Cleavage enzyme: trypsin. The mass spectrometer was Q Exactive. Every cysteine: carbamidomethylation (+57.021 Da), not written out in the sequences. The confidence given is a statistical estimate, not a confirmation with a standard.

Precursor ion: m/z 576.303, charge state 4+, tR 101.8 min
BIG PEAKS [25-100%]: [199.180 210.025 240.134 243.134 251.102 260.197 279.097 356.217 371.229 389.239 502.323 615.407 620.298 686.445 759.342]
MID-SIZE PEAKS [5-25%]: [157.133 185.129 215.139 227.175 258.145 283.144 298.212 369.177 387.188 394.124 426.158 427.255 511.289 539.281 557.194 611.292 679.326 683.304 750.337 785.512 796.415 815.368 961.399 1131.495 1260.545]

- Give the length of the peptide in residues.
  Residues: 19.

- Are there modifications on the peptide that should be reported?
  Modifications to report: none.

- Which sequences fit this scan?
  1) EKEGIKEFYDYDVALIELK, firm, 99%

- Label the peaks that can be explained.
  m/z 157.133: internal AL-CO
m/z 185.129: internal AL
m/z 199.180: internal LI-CO
m/z 215.139: internal IE-CO
m/z 227.175: internal LI
m/z 240.134: b2-H2O
m/z 243.134: internal IE
m/z 251.102: internal YD-CO
m/z 258.145: b2
m/z 260.197: y2
m/z 279.097: internal YD
m/z 298.212: internal ALI
m/z 356.217: internal LIE
m/z 369.177: b3-H2O
m/z 371.229: y3-H2O
m/z 387.188: b3
m/z 389.239: y3
m/z 394.124: internal DYD
m/z 427.255: internal ALIE
m/z 502.323: y4
m/z 539.281: b5-H2O
m/z 611.292: b10-H2O++
m/z 615.407: y5
m/z 620.298: b10++
m/z 686.445: y6
m/z 750.337: b12-H2O++
m/z 759.342: b12++
m/z 785.512: y7
m/z 796.415: b7-H2O

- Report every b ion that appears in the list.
  b2, b3, b10 and b12.

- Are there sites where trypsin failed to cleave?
  The sequence shows 2: after K2 and K6.

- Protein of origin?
  C3/C5 convertase (LOC106602980, A0A1S3RH23), residues 559 to 577.

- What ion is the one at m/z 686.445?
  m/z 686.445 is identified as y6, representing the last 6 residues (ALIELK), charge 1+.